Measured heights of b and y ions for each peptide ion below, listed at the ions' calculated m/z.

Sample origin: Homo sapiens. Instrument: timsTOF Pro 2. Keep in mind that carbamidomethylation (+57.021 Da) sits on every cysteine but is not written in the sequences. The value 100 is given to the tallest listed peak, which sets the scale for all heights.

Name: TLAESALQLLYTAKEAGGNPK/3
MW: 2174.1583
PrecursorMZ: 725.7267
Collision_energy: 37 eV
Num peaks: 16
215.139 56 b2
415.219 17 b4
568.291 79 y11++
624.833 68 y12++
681.375 40 y13++
814.430 100 b8
837.465 20 y16++
871.463 39 y9
880.975 67 b17++
880.981 10 y17++
945.502 62 y18++
972.511 56 y10
981.021 55 y19++
1135.574 82 y11
1248.658 57 y12
1489.801 64 y14

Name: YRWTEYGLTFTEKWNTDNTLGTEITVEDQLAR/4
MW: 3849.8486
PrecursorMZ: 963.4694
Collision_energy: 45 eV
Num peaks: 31
415.722 31 y7++
466.246 25 y8++
478.717 44 b7++
487.299 38 y4
585.783 26 b9++
602.326 12 y5
607.299 39 b4
731.368 35 y6
736.341 27 b5
774.362 50 b12++
830.431 22 y15++
830.437 54 y7
838.409 29 b13++
899.405 26 b6
931.449 19 b14++
931.484 100 y8
956.426 18 b7
995.490 15 y18++
1038.994 29 b16++
1044.568 23 y9
1069.510 22 b8
1096.508 35 b17++
1153.529 23 b18++
1170.558 24 b9
1173.611 22 y10
1204.053 38 b19++
1260.595 32 b20++
1274.659 4 y11
1331.680 15 y12
1404.151 16 b23++
1460.693 16 b24++

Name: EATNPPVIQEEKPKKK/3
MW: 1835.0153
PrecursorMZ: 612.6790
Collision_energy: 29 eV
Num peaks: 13
275.208 21 y2
302.135 34 b3
416.178 19 b4
443.771 43 y7++
613.877 7 y10++
628.450 6 y5
662.403 33 y11++
710.930 100 y12++
757.493 19 y6
767.951 31 y13++
818.475 51 y14++
950.494 25 b9
1323.799 20 y11

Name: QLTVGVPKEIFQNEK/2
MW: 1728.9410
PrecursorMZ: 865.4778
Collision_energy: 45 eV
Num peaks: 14
242.150 78 b2
343.198 79 b3
390.198 66 y3
442.266 70 b4
499.287 68 b5
598.356 100 b6
665.325 79 y5
907.452 47 y7
952.546 59 b9
1035.547 35 y8
1132.600 79 y9
1288.690 68 y11
1387.758 35 y12
1488.806 10 y13

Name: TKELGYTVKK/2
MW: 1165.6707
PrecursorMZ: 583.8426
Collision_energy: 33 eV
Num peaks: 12
230.150 100 b2
359.193 34 b3
472.277 47 b4
475.324 72 y4
638.387 65 y5
692.361 39 b6
695.409 34 y6
793.409 36 b7
808.493 46 y7
892.477 79 b8
937.535 38 y8
1020.572 52 b9

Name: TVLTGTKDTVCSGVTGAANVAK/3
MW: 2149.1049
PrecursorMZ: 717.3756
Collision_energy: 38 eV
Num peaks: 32
218.150 49 y2
415.255 44 b4
431.261 40 y4
487.767 68 y11++
502.298 46 y5
508.785 61 b10++
567.782 56 y12++
573.324 21 b6
573.336 39 y6
630.357 100 y7
632.316 51 b12++
660.827 54 b13++
710.361 8 b14++
725.354 11 y15++
731.405 51 y8
760.885 68 b15++
789.396 80 b16++
816.446 24 b8
830.473 65 y9
839.925 58 y17++
868.436 35 y18++
887.495 42 y10
917.494 27 b9
918.960 36 y19++
974.527 81 y11
975.502 65 y20++
1016.562 44 b10
1134.557 40 y12
1176.593 6 b11
1233.626 32 y13
1320.646 41 b13
1449.700 42 y15

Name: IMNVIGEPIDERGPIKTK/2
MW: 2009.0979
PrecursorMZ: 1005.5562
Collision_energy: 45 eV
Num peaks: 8
458.243 100 b4
571.327 97 b5
643.414 85 y6
757.391 58 b7
928.557 40 y8
1082.555 56 b10
1253.721 49 y11
1439.785 33 y13

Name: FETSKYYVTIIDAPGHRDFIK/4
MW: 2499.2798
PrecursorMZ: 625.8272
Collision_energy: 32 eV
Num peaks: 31
378.166 39 b3
407.265 8 y3
460.213 63 b7++
465.198 24 b4
485.267 70 y8++
520.785 78 y9++
522.292 61 y4
560.271 50 b9++
578.299 71 y10++
593.293 39 b5
634.841 100 y11++
678.393 27 y5
691.383 63 y12++
741.907 54 y13++
756.356 55 b6
766.388 33 b13++
791.441 94 y14++
815.452 67 y6
843.425 20 b15++
872.474 7 y7
872.973 69 y15++
919.420 56 b7
954.504 54 y16++
969.526 38 y8
1018.488 78 b8
1040.564 36 y9
1119.536 66 b9
1155.591 58 y10
1232.620 27 b10
1268.675 44 y11
1381.759 18 y12

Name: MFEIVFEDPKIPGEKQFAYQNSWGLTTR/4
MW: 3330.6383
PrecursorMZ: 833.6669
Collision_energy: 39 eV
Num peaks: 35
279.116 58 b2
377.214 41 y3
408.159 64 b3
490.298 17 y4
521.243 39 b4
531.770 98 y9++
547.320 45 y5
620.311 67 b5
722.354 54 y12++
733.399 100 y6
752.381 36 b13++
767.380 32 b6
786.384 48 y13++
820.431 48 y7
850.431 81 y14++
896.422 66 b7
934.474 61 y8
943.463 70 y16++
944.979 75 b16++
991.990 73 y17++
1011.449 46 b8
1018.514 57 b17++
1048.532 69 y18++
1062.533 76 y9
1112.579 17 y19++
1135.564 52 b19++
1161.105 49 y20++
1218.619 31 y21++
1225.596 17 y10
1236.597 38 b10
1256.615 64 b21++
1296.633 14 y11
1300.130 30 b22++
1356.674 74 y23++
1503.755 29 b13

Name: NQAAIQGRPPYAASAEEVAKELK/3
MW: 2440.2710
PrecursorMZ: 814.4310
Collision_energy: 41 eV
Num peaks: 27
243.109 43 b2
314.146 53 b3
385.183 45 b4
389.239 46 y3
498.267 46 b5
587.819 54 y11++
588.372 26 y5
598.812 76 b11++
623.338 76 y12++
626.326 30 b6
634.331 52 b12++
669.849 52 b13++
713.365 80 b14++
813.405 53 b16++
839.448 40 b8
877.926 78 b17++
908.484 59 y17++
962.979 36 b19++
972.513 31 y18++
1029.055 31 y19++
1033.554 6 b10
1064.573 52 y20++
1091.548 25 b21++
1100.092 100 y21++
1103.594 7 y10
1148.090 57 b22++
1505.785 40 y14